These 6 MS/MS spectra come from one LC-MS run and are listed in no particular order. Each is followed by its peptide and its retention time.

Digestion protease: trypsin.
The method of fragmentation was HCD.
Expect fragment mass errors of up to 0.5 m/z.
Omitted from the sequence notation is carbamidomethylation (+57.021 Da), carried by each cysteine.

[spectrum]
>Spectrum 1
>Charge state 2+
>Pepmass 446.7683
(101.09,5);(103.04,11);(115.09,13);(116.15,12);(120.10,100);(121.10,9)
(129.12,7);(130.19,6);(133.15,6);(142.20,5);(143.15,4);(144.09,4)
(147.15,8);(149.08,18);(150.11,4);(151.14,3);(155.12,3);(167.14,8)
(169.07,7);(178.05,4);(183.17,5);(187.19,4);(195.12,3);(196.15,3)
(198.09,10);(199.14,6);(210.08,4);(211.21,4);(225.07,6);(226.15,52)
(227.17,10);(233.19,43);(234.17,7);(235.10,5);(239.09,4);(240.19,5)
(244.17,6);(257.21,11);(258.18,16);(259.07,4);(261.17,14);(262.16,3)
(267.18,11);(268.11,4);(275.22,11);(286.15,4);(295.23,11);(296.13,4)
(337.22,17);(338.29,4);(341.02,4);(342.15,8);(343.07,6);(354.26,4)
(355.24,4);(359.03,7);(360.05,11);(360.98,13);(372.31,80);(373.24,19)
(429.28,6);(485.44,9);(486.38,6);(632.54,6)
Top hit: IFFLPQK (99%)
Fragment ions:
ion	m/z
y1 +K	147.15
y2 +Q	275.22
y3 +P	372.31
y4 +L	485.44
b2 +IF	261.17
y1-H2O	129.12
y2-H2O	257.21
y2-NH3	258.18
y3-H2O	354.26
a2	233.19
imm F	120.10
y3 isotope	373.24
Recorded at 69.5 min

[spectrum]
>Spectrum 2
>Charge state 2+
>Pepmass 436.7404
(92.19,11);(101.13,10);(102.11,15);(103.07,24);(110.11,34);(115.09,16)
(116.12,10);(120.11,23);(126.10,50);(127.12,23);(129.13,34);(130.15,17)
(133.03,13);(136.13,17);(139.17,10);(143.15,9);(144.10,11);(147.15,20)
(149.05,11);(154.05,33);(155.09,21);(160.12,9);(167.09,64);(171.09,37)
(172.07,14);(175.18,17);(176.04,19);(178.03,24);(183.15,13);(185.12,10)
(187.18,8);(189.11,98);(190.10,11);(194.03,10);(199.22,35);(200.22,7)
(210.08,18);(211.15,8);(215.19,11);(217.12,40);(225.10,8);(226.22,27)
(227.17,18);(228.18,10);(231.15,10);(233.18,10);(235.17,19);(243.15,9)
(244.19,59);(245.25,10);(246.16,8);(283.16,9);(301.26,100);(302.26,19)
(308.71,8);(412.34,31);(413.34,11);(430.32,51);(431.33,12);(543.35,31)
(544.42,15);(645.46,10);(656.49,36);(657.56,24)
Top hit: SEIIEGPK (99%)
Fragment ions:
ion	m/z
y1 +K	147.15
y2 +P	244.19
y3 +G	301.26
y4 +E	430.32
y5 +I	543.35
y6 +I	656.49
b2 +SE	217.12
y1-H2O	129.13
y2-H2O	226.22
y3-H2O	283.16
a2	189.11
y4 isotope	431.33
y5 isotope	544.42
Recorded at 31.9 min

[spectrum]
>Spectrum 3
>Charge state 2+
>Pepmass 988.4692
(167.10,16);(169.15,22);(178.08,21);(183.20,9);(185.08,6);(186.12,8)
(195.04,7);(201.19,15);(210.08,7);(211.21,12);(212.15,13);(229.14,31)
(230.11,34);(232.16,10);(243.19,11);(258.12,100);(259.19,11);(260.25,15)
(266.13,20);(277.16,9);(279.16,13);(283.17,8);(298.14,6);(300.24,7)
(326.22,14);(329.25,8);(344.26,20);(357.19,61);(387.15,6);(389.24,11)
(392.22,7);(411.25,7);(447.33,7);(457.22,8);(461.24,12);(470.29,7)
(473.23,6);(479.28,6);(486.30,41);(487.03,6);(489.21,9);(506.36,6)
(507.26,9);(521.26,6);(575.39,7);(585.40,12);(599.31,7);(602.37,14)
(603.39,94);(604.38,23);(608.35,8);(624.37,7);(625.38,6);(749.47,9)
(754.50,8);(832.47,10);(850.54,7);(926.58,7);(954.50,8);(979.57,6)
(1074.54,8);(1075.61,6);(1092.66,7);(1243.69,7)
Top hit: EVDYLETQNPALPCVEV (99%)
Fragment ions:
ion	m/z
y4	506.36
y5 +P	603.39
b2 +EV	229.14
b3 +D	344.26
b4 +Y	507.26
b6 +LE	749.47
b7 +T	850.54
b9 +QN	1092.66
y5-H2O	585.40
b2-H2O	211.21
b3-H2O	326.22
b4-H2O	489.21
b5-H2O	602.37
b7-H2O	832.47
b9-H2O	1074.54
b11-NH3	1243.69
a2	201.19
a4	479.28
prec-H2O++	979.57
y5 isotope	604.38
Recorded at 85.7 min

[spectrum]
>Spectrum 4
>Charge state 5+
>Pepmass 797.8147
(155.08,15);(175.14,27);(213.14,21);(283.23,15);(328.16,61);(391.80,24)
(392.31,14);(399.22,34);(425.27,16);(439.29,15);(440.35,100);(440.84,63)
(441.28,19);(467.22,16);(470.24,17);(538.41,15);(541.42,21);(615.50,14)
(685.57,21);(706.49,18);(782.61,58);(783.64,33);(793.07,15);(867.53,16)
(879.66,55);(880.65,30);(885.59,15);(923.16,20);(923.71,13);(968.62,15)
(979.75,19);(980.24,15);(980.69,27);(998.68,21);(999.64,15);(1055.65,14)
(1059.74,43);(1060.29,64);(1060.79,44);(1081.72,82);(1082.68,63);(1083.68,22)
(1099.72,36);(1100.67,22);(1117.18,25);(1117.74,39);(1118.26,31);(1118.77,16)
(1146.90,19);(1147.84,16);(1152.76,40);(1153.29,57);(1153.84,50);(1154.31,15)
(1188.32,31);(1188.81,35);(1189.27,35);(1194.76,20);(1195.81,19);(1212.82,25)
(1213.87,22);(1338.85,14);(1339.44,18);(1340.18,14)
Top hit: LTDHPYASLTLPDDAAADCLFLRPGQPGLPPFLLHR (99%)
Fragment ions:
ion	m/z
y1 +R	175.14
y3 +LH	425.27
y4 +L	538.41
y5 +F	685.57
y6 +P	782.61
y6++	391.80
y7 +P	879.66
y7++	440.35
y10 +PGL	1146.90
y16++	923.16
y18++ +CL	1059.74
y19++ +D	1117.18
y20++ +A	1152.76
y21++ +A	1188.32
y24++ +DDA	1338.85
b4	467.22
b8	885.59
b9 +L	998.68
b10 +T	1099.72
b11 +L	1212.82
b8-H2O	867.53
b9-H2O	980.69
b11-H2O	1194.76
y17++ or b27+++	979.75
y6 isotope	783.64
y7 isotope	880.65
b9 isotope	999.64
b10 isotope	1100.67
y10 isotope	1147.84
b11 isotope	1213.87
Recorded at 96.8 min

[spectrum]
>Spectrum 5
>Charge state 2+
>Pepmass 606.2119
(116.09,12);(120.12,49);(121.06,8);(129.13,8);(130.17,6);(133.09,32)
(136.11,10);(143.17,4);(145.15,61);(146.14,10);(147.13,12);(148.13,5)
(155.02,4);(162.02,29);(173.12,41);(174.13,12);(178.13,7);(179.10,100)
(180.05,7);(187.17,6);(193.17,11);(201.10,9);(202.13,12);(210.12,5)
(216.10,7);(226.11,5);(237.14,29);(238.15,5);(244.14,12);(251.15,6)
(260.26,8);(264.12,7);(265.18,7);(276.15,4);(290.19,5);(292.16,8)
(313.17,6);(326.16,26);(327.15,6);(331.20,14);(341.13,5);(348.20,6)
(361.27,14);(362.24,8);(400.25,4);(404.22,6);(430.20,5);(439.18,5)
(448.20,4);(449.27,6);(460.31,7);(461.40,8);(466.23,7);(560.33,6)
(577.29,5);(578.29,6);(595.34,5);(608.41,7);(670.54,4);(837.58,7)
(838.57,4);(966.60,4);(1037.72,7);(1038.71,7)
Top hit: TYSNECMFC (99%)
Fragment ions:
ion	m/z
y1 +C	179.10
y2 +F	326.16
b4	466.23
b5 +E	595.34
y1-NH3	162.02
y3-H2O	439.18
b4-H2O	448.20
b4-NH3	449.27
b5-H2O	577.29
b5-NH3	578.29
a2	237.14
imm F	120.12
imm Y	136.11
Recorded at 51.7 min

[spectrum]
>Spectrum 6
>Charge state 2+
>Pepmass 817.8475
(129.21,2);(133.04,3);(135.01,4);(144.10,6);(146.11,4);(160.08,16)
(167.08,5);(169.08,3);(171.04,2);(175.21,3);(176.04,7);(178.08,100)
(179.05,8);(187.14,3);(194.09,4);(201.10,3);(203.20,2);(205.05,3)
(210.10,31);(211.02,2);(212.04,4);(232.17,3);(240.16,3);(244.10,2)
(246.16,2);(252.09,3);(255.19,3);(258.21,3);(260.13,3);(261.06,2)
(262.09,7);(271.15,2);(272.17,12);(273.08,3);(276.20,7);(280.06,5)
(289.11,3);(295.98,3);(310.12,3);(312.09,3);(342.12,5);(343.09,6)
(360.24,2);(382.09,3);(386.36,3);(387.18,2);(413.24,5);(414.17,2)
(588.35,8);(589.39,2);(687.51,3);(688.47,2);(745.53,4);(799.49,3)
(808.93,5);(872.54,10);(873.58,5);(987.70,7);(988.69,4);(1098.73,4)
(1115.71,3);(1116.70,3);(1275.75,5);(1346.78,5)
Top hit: QCACQDGQVGCVPR (99%)
Fragment ions:
ion	m/z
y1 +R	175.21
y5	588.35
y6 +V	687.51
y8 +GQ	872.54
y9 +D	987.70
y10 +Q	1115.71
y11 +C	1275.75
b2 +QC	289.11
b3 +A	360.24
y2-NH3	255.19
b2-H2O	271.15
b3-H2O	342.12
b3-NH3	343.09
b2-NH3 or y2	272.17
y5 isotope	589.39
y8 isotope	873.58
y9 isotope	988.69
Recorded at 31.7 min